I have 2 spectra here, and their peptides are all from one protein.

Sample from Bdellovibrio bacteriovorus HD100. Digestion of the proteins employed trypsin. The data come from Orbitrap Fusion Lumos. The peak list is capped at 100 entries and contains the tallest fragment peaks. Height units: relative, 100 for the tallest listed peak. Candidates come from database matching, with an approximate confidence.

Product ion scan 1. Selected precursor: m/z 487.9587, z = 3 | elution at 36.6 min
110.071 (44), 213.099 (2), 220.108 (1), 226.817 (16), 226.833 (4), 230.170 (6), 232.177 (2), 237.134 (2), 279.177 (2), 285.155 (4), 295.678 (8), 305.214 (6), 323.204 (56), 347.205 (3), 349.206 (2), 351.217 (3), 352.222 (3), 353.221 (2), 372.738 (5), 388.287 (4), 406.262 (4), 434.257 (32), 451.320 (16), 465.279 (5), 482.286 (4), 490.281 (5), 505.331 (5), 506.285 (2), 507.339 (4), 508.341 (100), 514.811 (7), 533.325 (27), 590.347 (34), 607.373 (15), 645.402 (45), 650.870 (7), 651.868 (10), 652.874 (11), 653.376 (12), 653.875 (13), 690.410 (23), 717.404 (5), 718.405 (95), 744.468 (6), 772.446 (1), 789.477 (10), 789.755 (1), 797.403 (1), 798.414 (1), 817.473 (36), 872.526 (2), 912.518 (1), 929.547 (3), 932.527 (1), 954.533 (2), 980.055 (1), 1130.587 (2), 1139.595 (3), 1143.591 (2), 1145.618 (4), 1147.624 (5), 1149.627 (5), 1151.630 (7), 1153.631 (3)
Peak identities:
451.320 → y1
508.341 → y2
645.402 → y3
323.204 → y3++
744.468 → y4
372.738 → y4++
872.526 → y5
929.547 → y6
465.279 → y6++
514.811 → y7++
434.257 → b1
533.325 → b2
590.347 → b3
718.405 → b4
817.473 → b5
954.533 → b6
506.285 → b7++
912.518 → y6-NH3
406.262 → a1
505.331 → a2
690.410 → a4
789.477 → a5
482.286 → parent-NH3+++
237.134 → internal VH
285.155 → internal VGQ
110.071 → Imm-H
305.214 → whole tag
Interpretation: [+304.2071]-EVGQVHGK[+304.2071] [firm]

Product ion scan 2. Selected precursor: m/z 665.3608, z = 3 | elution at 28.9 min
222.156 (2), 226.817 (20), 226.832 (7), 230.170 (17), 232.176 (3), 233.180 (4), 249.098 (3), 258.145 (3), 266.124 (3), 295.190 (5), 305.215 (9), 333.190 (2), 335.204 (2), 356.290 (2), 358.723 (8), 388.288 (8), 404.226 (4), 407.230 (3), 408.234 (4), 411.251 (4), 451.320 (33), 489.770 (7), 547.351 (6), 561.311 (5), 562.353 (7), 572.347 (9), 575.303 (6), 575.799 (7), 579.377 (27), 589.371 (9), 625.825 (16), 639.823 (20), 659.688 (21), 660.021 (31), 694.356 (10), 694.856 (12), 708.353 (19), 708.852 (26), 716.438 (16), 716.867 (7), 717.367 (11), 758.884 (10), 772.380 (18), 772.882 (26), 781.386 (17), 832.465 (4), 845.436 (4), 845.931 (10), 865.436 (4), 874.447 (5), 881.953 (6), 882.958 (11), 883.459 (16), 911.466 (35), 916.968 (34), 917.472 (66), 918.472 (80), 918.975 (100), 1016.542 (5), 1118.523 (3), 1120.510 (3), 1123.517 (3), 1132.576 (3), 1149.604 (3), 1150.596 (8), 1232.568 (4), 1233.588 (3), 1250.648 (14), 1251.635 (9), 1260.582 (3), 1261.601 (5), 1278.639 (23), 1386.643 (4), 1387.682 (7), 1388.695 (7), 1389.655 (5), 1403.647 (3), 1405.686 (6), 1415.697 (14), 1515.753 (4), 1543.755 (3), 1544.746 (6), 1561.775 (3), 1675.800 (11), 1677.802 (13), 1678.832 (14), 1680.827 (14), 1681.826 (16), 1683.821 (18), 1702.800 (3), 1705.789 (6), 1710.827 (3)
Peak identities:
451.320 → y1
579.377 → y2
716.438 → y3
358.723 → y3++
1016.542 → y6
589.371 → b3
295.190 → b3++
489.770 → b6++
1149.604 → b8
575.303 → b8++
1278.639 → b9
639.823 → b9++
1415.697 → b10
708.353 → b10++
1543.755 → b11
772.380 → b11++
562.353 → y2-NH3
1387.682 → y9-H2O
694.356 → y9-H2O++
572.347 → b3-NH3
335.204 → b4-NH3++
832.465 → b5-NH3
1132.576 → b8-NH3
1261.601 → b9-NH3
1250.648 → a9
1515.753 → a11
659.688 → parent-NH3+++
305.215 → whole tag
575.799 → b8++ 13C
660.021 → parent-NH3+++ 13C
694.856 → y9-H2O++ 13C
708.852 → b10++ 13C
772.882 → b11++ 13C
1388.695 → y9-H2O 13C
Interpretation: [+304.2071]-GARPYEGNEHQK[+304.2071] [firm]

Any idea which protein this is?
4-hydroxyphenylpyruvate dioxygenase (Bd3543, Q6MHJ8).

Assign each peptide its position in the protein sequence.
EVGQVHGK (39-46), GARPYEGNEHQK (100-111).

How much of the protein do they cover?
Together they cover 20 out of 352 residues (6%).